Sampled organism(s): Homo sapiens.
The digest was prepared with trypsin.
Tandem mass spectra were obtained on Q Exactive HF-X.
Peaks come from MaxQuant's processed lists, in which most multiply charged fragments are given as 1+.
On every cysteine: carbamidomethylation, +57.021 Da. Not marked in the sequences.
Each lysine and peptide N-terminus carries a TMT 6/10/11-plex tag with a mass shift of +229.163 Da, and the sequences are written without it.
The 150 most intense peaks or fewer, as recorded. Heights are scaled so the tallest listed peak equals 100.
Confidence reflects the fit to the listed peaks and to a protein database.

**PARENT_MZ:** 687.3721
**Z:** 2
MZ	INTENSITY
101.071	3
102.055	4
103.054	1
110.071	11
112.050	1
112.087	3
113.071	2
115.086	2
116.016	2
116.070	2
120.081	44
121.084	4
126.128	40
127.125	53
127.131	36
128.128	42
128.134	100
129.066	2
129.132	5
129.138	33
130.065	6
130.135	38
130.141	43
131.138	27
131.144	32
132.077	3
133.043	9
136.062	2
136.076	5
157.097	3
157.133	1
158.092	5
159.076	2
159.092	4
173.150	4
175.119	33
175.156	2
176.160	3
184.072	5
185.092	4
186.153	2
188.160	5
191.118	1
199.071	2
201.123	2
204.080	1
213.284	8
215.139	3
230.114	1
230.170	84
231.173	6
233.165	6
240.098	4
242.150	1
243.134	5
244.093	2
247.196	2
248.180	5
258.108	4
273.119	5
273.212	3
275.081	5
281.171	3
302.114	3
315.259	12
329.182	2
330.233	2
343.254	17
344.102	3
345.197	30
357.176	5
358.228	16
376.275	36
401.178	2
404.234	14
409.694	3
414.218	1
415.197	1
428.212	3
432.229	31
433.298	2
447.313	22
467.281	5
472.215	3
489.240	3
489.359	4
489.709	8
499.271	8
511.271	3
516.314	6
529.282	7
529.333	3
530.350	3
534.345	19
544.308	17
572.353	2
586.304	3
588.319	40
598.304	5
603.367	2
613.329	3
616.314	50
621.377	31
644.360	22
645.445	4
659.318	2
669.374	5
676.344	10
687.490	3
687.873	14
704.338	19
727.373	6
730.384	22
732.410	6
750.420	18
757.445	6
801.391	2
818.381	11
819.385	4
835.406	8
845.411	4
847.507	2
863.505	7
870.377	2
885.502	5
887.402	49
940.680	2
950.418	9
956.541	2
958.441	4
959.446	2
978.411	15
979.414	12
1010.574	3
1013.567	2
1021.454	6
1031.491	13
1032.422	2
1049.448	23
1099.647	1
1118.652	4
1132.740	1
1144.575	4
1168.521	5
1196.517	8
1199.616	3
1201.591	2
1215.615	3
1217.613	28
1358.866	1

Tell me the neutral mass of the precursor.
Result 1372.730 Da; calc: (m/z − 1.00728) × 2.

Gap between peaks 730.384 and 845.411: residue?
The spacing comes out at 115.027. That corresponds to aspartate (D), residue mass 115.027.

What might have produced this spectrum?
IWDLQAGADR
Chance of being right: 99%

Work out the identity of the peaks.
mz,ion
101.07,imm Q
112.09,imm R-NH3
126.13,tag reporter
127.13,tag reporter
127.13,tag reporter
128.13,tag reporter
128.13,tag reporter
129.13,tag reporter
129.14,tag reporter
130.14,tag reporter
130.14,tag reporter
131.14,tag reporter
131.14,tag reporter
158.09,y1-NH3
159.09,imm W
175.12,y1
230.17,cleaved tag
231.17,cleaved tag iso1
273.12,y2-NH3
315.26,a1
343.25,b1
401.18,y4-NH3
472.22,y5-NH3
489.24,y5
529.33,b2
644.36,b3
730.38,y7
757.45,b4
845.41,y8
885.50,b5
956.54,b6
1013.57,b7
1031.49,y9
1199.62,b9

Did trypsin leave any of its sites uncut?
It has none.

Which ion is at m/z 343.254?
That's b1 at m/z 343.254, in other words the first residue (I), charge 1+.